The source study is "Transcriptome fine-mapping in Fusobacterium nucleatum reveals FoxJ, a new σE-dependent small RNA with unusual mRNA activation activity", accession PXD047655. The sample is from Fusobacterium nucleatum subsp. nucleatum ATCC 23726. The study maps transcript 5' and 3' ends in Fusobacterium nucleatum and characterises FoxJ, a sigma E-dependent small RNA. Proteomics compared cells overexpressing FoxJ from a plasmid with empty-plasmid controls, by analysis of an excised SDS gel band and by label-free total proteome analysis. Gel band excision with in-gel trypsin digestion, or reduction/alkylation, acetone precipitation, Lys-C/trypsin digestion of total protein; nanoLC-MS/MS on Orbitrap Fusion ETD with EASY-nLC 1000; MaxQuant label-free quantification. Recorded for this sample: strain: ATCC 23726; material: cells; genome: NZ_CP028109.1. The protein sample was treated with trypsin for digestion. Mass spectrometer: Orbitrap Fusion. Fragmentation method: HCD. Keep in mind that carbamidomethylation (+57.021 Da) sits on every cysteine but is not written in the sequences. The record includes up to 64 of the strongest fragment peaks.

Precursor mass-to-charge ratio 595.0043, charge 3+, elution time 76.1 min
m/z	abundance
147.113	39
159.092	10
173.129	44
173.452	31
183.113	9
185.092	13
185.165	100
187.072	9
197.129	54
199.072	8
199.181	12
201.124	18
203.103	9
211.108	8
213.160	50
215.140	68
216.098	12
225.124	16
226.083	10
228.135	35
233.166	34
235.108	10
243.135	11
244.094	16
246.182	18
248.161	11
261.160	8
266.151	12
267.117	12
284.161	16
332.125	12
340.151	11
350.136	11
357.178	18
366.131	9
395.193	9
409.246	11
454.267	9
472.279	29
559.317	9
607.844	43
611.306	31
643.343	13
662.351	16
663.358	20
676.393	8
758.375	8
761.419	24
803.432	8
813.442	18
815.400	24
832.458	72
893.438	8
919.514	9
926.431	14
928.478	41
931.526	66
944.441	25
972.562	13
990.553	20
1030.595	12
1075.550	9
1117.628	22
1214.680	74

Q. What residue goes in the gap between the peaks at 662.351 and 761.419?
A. Measured gap 99.068 versus residue mass 99.068: a match to valine (V).

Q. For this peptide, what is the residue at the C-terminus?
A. Lysine, i.e. K.

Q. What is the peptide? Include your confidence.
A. IVLNEPSVVAVERETK
Probability: 0.99

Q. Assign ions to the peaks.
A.
147.113: y1
185.165: a2
213.160: b2
248.161: y2
266.151: int. PSV-H2O
284.161: int. PSV
357.178: int. LNE
454.267: int. PSVVA
559.317: y10 2+
607.844: y11 2+
662.351: y5
663.358: y12-H2O 2+
761.419: y6
832.458: y7
931.526: y8
1030.595: y9
1117.628: y10
1214.680: y11
Likely co-fragmented peptide: EIEGFSDYVK (2+), giving b2 243.135, y2 246.182, y3 409.246, y5 611.306, y6 758.375, y7 815.400, y8 944.441